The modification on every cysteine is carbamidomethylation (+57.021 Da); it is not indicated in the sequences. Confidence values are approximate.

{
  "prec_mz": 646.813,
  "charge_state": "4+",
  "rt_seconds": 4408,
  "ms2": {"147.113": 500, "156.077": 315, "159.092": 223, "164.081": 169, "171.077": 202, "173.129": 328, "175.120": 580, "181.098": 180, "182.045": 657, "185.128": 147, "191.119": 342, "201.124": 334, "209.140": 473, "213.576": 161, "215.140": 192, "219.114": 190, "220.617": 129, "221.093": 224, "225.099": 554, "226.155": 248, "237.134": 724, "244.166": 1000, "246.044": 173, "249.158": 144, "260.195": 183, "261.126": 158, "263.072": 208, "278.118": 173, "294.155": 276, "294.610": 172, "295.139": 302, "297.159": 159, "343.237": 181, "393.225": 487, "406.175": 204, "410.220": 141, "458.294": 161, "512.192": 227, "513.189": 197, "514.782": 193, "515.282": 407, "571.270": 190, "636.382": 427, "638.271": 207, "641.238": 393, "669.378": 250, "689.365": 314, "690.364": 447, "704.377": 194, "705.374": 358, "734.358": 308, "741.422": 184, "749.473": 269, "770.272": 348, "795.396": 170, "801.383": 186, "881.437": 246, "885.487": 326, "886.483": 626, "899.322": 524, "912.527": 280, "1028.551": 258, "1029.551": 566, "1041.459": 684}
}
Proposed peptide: HVCDEEEVEGHHTIYIGVHVPK, 99%
PTMs: only the fixed ones; Backbone bonds with an ion: 11 of 21; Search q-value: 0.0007; Measured neutral mass: 2583.223 Da
Ion assignments:
| m/z | ion |
|---|---|
| 147.113 | y1 |
| 209.140 | a2 |
| 226.155 | y2-H2O |
| 237.134 | b2 |
| 244.166 | y2 |
| 294.155 | int. GVH |
| 343.237 | y3 |
| 393.225 | int. GVHV |
| 512.192 | b4 |
| 636.382 | y6 |
| 641.238 | b5 |
| 749.473 | y7 |
| 770.272 | b6 |
| 899.322 | b7 |
| 912.527 | y8 |

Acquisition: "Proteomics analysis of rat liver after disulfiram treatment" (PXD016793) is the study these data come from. Species: Rattus norvegicus. Experimental condition: strain: Sprague-Dawley; material: liver; treatment: none (standard diet alone); dose: 0 mg/kg body weight; medium: standard diet; time: 12 weeks. Protease used: trypsin. Instrument = Q Exactive; fragmentation = HCD.